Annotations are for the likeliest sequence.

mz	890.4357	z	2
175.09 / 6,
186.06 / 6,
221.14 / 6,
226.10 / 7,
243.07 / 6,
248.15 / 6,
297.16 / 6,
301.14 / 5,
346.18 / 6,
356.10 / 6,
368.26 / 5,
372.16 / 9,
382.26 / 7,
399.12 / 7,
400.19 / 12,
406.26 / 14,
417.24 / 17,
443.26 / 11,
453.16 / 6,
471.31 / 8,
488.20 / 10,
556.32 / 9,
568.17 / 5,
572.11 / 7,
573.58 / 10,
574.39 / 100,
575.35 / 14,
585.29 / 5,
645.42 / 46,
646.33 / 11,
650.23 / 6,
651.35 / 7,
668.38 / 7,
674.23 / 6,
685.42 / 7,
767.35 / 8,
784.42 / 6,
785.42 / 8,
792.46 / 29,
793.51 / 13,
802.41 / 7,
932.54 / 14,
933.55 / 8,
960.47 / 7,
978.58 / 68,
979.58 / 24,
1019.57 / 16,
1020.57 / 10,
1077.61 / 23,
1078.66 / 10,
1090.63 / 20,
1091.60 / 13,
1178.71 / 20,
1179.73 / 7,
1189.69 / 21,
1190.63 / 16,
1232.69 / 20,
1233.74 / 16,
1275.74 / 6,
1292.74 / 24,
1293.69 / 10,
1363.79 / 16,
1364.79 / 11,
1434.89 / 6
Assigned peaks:
| m/z | ion |
|---|---|
| 248.15 | y2 |
| 406.26 | y4 |
| 574.39 | y6 |
| 645.42 | y7 |
| 792.46 | y8 |
| 978.58 | y9 |
| 1077.61 | y10 |
| 1178.71 | y11 |
| 1292.74 | y12 |
| 1363.79 | y13 |
| 1434.89 | y14 |
| 175.09 | b2 |
| 346.18 | b4 |
| 417.24 | b5 |
| 488.20 | b6 |
| 802.41 | b9 |
| 556.32 | y6-H2O |
| 399.12 | b5-H2O |
| 400.19 | b5-NH3 |
| 471.31 | b6-NH3 |
| 585.29 | b7-NH3 |
| 685.42 | b8-H2O |
| 784.42 | b9-H2O |
| 785.42 | b9-NH3 |
| 1189.69 | b12-NH3 |
| 575.35 | y6 isotope |
| 646.33 | y7 isotope |
| 793.51 | y8 isotope |
| 979.58 | y9 isotope |
| 1078.66 | y10 isotope |
| 1179.73 | y11 isotope |
| 1190.63 | b12-NH3 isotope |
| 1293.69 | y12 isotope |
| 1364.79 | y13 isotope |
Top candidate: SSGNAANTVWFAPAGTTK, 99%
PTMs: none
Molecular formula: C78H118N22O26
Monoisotopic mass: 1778.8588 Da
Precursor mass error: -1.1 ppm
Matched intensity: 69%
From protein: Probable pectate lyase C (Ccel_1656, B8I2L4)
Location: 689-706
Organism: Ruminiclostridium cellulolyticum
Observed mass: 1778.857 Da
Order taken from the database: G3-N4, P13-A14, G15-T16, T17-K18

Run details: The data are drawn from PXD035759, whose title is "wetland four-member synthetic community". Conditions of this sample: organism: Ruminiclostridium cellulolyticum + Desulfovibrio vulgaris + Methanospirillum hungatei + Methanosaeta concilii; strain: H10 + Hildenborough + JF-1 + GP6; material: cells (quad-culture cell pellet); medium: modified VM medium with 10 g/L cellulose. Proteolysis: trypsin. The mass spectrometer used was LTQ Orbitrap Elite, with HCD as the fragmentation method. Fragment tolerance: 0.5 m/z.